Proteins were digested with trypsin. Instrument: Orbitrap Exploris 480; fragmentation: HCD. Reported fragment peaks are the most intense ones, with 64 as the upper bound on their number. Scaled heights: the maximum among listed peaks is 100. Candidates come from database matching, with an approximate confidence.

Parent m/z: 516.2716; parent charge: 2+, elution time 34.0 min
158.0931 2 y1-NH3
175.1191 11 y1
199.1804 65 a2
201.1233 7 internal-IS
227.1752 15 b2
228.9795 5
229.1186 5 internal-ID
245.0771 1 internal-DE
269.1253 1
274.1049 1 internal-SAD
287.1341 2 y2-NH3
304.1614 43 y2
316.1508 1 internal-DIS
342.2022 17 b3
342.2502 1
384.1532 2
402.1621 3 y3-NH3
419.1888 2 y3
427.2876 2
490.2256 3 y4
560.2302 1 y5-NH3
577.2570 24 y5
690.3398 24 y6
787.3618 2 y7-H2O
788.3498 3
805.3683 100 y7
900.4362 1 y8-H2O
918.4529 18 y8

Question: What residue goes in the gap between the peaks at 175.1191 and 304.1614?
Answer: The residue matching the gap of 129.0423 is glutamate (E), residue mass 129.0426.

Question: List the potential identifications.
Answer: IIDISADER, high

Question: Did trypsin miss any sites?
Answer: Count: 0.

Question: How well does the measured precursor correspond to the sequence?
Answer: The theoretical value, m/z 516.2720, yields a relative error of -0.8 ppm.

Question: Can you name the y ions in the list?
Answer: y1, y2, y3, y4, y5, y6, y7 and y8.